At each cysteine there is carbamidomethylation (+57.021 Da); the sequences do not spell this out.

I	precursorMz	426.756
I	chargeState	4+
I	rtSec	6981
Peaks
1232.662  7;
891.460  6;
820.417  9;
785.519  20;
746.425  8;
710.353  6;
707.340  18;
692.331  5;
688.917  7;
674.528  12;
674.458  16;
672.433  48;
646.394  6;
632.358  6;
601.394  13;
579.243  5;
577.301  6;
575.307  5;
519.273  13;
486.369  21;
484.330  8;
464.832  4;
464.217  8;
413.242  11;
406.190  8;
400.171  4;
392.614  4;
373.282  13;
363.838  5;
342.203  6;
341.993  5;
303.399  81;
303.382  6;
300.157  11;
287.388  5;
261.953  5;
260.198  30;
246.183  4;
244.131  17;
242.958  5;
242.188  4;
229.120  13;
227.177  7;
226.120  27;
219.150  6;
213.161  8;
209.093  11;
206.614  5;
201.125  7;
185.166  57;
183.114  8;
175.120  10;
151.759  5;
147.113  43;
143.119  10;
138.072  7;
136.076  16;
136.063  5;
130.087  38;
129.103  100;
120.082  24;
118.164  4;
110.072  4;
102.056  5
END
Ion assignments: y1 147.113 | y2 260.198 | y3 373.282 | y4 486.369 | y5 601.394 | y6 672.433 | y7 785.519 | y12²⁺ 688.917 | y13²⁺ 746.425 | b2 213.161 | y1-H2O 129.103 | y1-NH3 130.087 | y2-H2O 242.188 | a2 185.166 | int IAD 300.157 | int DLL 342.203 | int IADL 413.242 | int DKYG 464.217 | imm Y 136.076
First choice: VIDKYGDKIADLLLK 99%
PTMs: none
Molecular formula: C79H134N18O23
Monoisotopic mass: 1702.9869 Da
Bond coverage: 9 of 14
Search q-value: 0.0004
Protein's organism: Drosophila melanogaster
Observed mass: 1702.995 Da
Order taken from the database: V1-I2, K4-K8

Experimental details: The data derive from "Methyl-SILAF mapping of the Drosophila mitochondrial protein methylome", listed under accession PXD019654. Taxon: Drosophila melanogaster. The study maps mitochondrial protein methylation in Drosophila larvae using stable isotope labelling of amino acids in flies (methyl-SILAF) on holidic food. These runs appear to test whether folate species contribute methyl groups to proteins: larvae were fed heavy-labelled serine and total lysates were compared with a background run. Digest: trypsin. Fragment ions were generated by HCD.